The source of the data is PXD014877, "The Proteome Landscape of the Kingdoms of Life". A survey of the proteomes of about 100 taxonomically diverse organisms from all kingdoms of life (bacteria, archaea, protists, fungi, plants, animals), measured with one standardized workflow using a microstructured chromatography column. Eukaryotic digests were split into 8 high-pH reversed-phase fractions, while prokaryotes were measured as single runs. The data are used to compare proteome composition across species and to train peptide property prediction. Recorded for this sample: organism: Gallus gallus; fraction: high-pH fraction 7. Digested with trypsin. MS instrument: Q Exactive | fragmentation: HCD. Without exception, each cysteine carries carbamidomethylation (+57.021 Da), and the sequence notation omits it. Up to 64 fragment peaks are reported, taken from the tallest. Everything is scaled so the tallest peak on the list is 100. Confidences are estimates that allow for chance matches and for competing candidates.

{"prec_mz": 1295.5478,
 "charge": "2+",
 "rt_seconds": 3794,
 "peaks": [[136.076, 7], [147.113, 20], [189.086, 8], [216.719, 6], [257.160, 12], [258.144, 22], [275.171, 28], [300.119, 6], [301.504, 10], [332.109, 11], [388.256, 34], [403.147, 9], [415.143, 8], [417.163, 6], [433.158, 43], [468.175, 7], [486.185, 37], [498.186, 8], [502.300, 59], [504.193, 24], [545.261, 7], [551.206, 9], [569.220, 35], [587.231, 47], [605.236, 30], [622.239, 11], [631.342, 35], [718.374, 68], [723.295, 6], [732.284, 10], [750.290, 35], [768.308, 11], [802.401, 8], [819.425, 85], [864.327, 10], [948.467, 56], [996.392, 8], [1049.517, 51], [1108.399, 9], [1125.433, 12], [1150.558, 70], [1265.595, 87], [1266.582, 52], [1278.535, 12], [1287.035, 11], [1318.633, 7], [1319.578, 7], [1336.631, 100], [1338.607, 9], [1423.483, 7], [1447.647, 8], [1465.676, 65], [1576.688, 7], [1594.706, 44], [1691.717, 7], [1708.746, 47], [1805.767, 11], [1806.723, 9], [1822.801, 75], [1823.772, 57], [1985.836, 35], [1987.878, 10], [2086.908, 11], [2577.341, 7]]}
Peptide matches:
1) TSEDATYNNEEADTTETSENLQK: 0.99
Chemical formula: C103H160N28O50
Calculated mass: 2589.0838 Da
Precursor error: -1.1 ppm
Explained intensity: 84%
Backbone bonds with an ion: 20 of 22
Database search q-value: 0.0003
Fragment annotation: 1336.63 y12, 1265.60 y11, 819.43 y7, 1822.80 y16, 1150.56 y10, 718.37 y6, 1465.68 y13, 502.30 y4, 948.47 y8, 1049.52 y9, 587.23 b6-H2O, 1708.75 y15, 1594.71 y14, 433.16 b4, 486.19 b5-H2O, 750.29 b7-H2O, 631.34 y5, 1985.84 y17, 388.26 y3, 605.24 b6, 275.17 y2, 504.19 b5, 258.14 y2-NH3, 147.11 y1, 1125.43 b10, 257.16 y2-H2O, 1287.04 prec-NH3++, 1805.77 y16-NH3, 768.31 b7, 2086.91 y18, 332.11 int(SED), 864.33 b8-H2O, 403.15 int(SEDA), 1108.40 b10-NH3, 802.40 y7-NH3, 189.09 b2, 996.39 b9, 1447.65 y13-H2O, 415.14 b4-H2O, 1319.58 y12-NH3, 1318.63 y12-H2O, 1576.69 y14-H2O, 1691.72 y15-NH3, 136.08 immonium Y, 300.12 b3-H2O, 417.16 int(EDAT)